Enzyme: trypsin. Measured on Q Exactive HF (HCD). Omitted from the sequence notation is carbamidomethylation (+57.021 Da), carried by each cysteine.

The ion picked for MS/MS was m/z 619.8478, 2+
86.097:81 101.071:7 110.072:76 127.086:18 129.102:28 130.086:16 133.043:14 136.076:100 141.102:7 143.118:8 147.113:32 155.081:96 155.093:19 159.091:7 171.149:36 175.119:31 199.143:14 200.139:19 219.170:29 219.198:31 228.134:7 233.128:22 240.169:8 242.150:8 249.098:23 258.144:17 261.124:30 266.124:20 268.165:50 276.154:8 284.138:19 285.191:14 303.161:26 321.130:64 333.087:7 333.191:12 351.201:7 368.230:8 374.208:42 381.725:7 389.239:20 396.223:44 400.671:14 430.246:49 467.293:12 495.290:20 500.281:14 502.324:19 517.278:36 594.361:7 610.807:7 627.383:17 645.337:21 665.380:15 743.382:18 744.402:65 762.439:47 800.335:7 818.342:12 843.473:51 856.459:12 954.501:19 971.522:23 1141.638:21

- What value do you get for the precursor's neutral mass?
  In daltons, 1237.681, from (m/z − 1.00728) × 2.

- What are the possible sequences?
  PGLQVVQSPWK
Probability: 0.99

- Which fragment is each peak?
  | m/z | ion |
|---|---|
| 147.11 | y(1) |
| 333.19 | y(2) |
| 430.25 | y(3) |
| 517.28 | y(4) |
| 645.34 | y(5) |
| 744.40 | y(6) |
| 843.47 | y(7) |
| 971.52 | y(8) |
| 1141.64 | y(10) |
| 155.08 | b(2) |
| 268.17 | b(3) |
| 396.22 | b(4) |
| 495.29 | b(5) |
| 594.36 | b(6) |
| 129.10 | y(1)-H2O |
| 130.09 | y(1)-NH3 |
| 954.50 | y(8)-NH3 |
| 127.09 | a(2) |
| 240.17 | a(3) |
| 368.23 | a(4) |
| 171.15 | int. VV-CO |
| 199.14 | int. VV |
| 200.14 | int. QV-CO |
| 228.13 | int. QV |
| 242.15 | int. LQ |
| 284.14 | int. PW |
| 86.10 | L/I immonium |
| 101.07 | Q immonium |
| 159.09 | W immonium |

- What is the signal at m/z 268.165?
  m/z 268.165 represents b(3), namely the first 3 residues (PGL), charge 1+.

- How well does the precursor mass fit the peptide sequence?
  From the calculated m/z, 619.8482, an error of -0.7 ppm follows.

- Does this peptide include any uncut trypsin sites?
  No.

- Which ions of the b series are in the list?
  b2, b3, b4, b5 and b6.